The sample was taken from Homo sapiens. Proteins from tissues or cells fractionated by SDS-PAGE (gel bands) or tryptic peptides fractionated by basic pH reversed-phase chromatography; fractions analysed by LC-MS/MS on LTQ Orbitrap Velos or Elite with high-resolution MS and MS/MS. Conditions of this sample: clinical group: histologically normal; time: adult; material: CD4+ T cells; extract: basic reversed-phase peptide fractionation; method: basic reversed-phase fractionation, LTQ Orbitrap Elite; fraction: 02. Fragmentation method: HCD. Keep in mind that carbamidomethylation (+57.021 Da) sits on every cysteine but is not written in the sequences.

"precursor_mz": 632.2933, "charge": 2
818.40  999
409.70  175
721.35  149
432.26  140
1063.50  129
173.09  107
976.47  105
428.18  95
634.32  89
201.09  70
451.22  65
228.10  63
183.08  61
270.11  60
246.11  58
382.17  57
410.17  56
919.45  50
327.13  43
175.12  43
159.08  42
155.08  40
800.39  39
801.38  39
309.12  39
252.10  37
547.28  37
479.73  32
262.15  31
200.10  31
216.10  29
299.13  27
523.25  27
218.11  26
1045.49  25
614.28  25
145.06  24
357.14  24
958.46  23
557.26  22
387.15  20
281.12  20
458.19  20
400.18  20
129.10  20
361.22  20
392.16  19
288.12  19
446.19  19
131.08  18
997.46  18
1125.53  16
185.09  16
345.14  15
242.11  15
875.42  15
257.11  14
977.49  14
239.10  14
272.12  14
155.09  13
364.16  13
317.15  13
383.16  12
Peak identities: 818.40 = y8; 409.70 = y8++; 721.35 = y7; 432.26 = y4; 1063.50 = y11; 173.09 = a2; 976.47 = y10; 428.18 = b5-H2O; 634.32 = y6; 201.09 = b2; 451.22 = y9-H2O++; 228.10 = internal SGT-H2O; 183.08 = b2-H2O; 270.11 = b3-H2O; 246.11 = internal SGT; 919.45 = y9; 327.13 = b4-H2O; 175.12 = y1; 159.08 = internal AS; 800.39 = y8-H2O; 801.38 = y8-NH3; 547.28 = y5; 479.73 = y10-H2O++; 262.15 = y2; 216.10 = internal ASG; 523.25 = y11-H2O++; 1045.49 = y11-H2O; 145.06 = internal SG; 958.46 = y10-H2O; 557.26 = internal PSSDAV; 387.15 = internal PSSD; 458.19 = internal PSSDA; 361.22 = y3; 288.12 = b3; 446.19 = b5; 131.08 = internal AS-CO; 185.09 = internal PS; 345.14 = b4; 272.12 = internal PSS; 317.15 = a4
Shortlist:
* EASGTPSSDAVSR: 99%
Mods: none
Formula: C49H82N16O23
Monoisotopic mass: 1262.5739 Da
Precursor error: -1.4 ppm
Intensity explained: 84%
Protein's organism: Homo sapiens
Measured neutral mass: 1262.572 Da
Order taken from the database: E1-A2